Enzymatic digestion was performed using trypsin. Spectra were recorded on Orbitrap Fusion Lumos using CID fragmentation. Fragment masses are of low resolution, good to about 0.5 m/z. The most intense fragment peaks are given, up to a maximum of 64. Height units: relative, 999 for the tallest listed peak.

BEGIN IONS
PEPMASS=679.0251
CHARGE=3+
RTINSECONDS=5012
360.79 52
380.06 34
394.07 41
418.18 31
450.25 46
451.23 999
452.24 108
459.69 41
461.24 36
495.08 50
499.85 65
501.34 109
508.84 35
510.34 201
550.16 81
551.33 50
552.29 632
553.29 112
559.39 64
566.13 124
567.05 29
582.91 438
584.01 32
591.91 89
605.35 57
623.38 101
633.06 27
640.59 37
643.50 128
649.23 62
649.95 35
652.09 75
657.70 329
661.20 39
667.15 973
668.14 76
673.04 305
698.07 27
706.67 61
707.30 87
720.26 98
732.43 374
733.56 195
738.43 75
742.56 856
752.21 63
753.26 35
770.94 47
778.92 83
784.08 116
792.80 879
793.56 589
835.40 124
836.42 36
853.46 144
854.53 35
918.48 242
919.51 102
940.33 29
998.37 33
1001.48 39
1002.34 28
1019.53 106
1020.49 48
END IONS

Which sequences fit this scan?
(tmtpro)-GVDGVWTYDDATK(tmtpro)
Conf.: 0.99

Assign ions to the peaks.
y1: 451.23
y1 13C: 452.24
b6 2+: 459.69
b2: 461.24
b7-H2O 2+: 501.34
y6 2+: 508.84
b7 2+: 510.34
y2: 552.29
y2 13C: 553.29
y7 2+: 559.39
b8-H2O 2+: 582.91
b8 2+: 591.91
y3: 623.38
y8-H2O 2+: 643.50
precursor-H2O 3+: 673.04
b10 2+: 707.30
b5: 732.43
b5 13C: 733.56
y4: 738.43
b11 2+: 742.56
y11-H2O 2+: 778.92
b12-H2O 2+: 784.08
b12 2+: 792.80
y5-H2O: 835.40
y5: 853.46
y5 13C: 854.53
b6: 918.48
b6 13C: 919.51
b7-H2O: 1001.48
b7-H2O 13C: 1002.34
b7: 1019.53
b7 13C: 1020.49

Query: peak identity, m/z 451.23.
At m/z 451.23 the ion is y1, which denotes the last residue (K), charge 1+.